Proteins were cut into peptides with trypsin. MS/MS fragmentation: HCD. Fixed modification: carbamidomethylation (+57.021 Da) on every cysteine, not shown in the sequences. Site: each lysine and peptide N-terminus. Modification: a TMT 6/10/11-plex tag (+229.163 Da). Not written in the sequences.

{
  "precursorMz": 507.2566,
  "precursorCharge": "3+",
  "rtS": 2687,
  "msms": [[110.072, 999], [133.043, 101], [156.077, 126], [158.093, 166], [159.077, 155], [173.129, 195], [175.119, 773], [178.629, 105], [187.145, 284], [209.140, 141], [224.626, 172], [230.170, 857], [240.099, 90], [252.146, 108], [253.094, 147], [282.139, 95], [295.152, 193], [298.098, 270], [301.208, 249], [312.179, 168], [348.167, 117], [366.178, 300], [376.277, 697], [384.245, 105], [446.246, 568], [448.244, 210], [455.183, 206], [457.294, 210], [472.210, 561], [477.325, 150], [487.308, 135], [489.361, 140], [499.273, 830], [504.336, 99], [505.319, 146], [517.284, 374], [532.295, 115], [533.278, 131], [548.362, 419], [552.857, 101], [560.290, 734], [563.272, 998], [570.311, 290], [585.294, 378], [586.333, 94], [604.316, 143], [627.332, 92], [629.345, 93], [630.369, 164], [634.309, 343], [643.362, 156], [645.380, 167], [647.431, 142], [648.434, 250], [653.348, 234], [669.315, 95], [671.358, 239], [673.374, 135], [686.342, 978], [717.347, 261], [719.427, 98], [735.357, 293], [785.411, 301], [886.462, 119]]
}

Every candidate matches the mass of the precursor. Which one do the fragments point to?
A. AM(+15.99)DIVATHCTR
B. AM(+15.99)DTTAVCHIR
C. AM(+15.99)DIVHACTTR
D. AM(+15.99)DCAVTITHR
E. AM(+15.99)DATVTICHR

The answer is AM(+15.99)DATVTICHR, option E.

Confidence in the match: 99%
Annotation: 110.072: immonium H | 133.043: immonium C(cam) | 158.093: y1-NH3+ | 175.119: y1+ | 230.170: tag ion | 295.152: y2-NH3+ | 298.098: CH internal | 301.208: b1+ | 312.179: y2+ | 384.245: b2-CH4SO+ | 448.244: b2+ | 455.183: y3-NH3+ | 472.210: y3+ | 499.273: b3-CH4SO+ | 563.272: b3+ | 570.311: b4-CH4SO+ | 585.294: y4+ | 634.309: b4+ | 669.315: y5-NH3+ | 671.358: b5-CH4SO+ | 686.342: y5+ | 717.347: b5-H2O+ | 735.357: b5+ | 785.411: y6+ | 886.462: y7+